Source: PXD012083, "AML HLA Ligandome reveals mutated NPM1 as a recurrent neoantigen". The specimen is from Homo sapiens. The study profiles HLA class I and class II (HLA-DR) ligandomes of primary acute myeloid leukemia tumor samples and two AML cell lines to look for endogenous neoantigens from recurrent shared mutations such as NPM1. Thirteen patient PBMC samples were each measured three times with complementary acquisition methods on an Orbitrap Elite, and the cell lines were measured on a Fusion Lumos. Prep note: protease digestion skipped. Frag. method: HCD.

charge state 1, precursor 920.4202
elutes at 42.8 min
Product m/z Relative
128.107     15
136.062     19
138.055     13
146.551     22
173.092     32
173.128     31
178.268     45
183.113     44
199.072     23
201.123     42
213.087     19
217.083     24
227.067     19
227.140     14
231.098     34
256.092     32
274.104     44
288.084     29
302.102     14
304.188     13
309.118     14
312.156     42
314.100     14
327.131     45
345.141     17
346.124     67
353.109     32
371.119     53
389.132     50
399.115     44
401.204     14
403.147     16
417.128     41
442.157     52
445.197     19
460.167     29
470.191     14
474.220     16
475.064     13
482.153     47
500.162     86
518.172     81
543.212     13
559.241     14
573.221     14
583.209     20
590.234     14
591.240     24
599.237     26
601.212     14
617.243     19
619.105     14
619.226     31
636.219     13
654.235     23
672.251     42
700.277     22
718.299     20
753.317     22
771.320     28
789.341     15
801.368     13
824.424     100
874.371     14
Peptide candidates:
1. VTEDGDTAL	probable
PTMs: none
Formula: C37H61N9O18
Theoretical neutral mass: 919.4135 Da
Bonds covered: 5 of 8
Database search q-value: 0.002
Organism: Homo sapiens
Precursor neutral mass: 919.413 Da
Fragment assignments: 304.188 -> y3; 201.123 -> b2; 445.197 -> b4; 617.243 -> b6; 718.299 -> b7; 789.341 -> b8; 401.204 -> y4-H2O; 599.237 -> b6-H2O; 700.277 -> b7-H2O; 771.320 -> b8-H2O; 173.128 -> a2